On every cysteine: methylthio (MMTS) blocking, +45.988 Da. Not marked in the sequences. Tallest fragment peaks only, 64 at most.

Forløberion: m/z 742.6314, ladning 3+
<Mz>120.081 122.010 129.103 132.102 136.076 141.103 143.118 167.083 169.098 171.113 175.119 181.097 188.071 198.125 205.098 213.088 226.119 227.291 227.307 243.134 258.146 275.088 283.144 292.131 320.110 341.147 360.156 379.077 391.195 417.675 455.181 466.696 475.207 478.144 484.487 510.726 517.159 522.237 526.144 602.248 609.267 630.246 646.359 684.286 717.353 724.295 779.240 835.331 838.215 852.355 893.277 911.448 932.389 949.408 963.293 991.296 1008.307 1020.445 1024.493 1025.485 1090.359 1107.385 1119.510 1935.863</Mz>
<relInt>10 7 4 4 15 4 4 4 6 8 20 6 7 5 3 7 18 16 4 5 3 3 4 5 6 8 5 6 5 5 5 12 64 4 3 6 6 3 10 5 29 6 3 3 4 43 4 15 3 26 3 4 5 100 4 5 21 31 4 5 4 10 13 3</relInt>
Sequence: LGCYFCNDVVAPQDSMTDR - 99%
Monoisotopic mass: 2224.8720 Da
Explained intensity: 80%
Bond coverage: 15 of 18
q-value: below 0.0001
Residues the ladder does not order: L1-G2, Y4-F5, T17-D18
What each peak is:
  120.08 imm F
  136.08 imm Y
  141.10 int AP-CO
  143.12 a2+
  169.10 int AP
  171.11 b2+
  175.12 y1+
  198.13 int PQ-CO
  226.12 int PQ
  320.11 b3+
  341.15 int PQD
  379.08 int CND
  391.20 y3+
  417.68 y7-H2O++
  466.70 y8-NH3++
  475.21 y8++
  478.14 int CNDV
  510.73 y9++
  517.16 int GCYF
  522.24 y4+
  526.14 int FCND
  602.25 a5+
  609.27 y5+
  630.25 b5+
  724.30 y6+
  779.24 b6+
  835.33 y7-NH3+
  852.36 y7+
  893.28 b7+
  932.39 y8-NH3+
  949.41 y8+
  1008.31 b8+
  1020.45 y9+
  1090.36 b9-NH3+
  1107.39 b9+
  1119.51 y10+

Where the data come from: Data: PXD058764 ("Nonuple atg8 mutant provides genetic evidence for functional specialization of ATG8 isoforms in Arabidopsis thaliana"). The sample is from Arabidopsis thaliana. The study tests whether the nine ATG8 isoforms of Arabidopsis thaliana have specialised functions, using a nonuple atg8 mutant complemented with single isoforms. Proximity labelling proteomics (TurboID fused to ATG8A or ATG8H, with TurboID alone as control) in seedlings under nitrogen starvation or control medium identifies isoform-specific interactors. Conditions of this sample: strain: Col-0; material: seedlings, 7-day-old; extract: streptavidin pull-down of biotinylated proteins, on-bead trypsin digest. Proteins were subjected to digestion with trypsin. Instrument and fragmentation method: Orbitrap Exploris 480, HCD.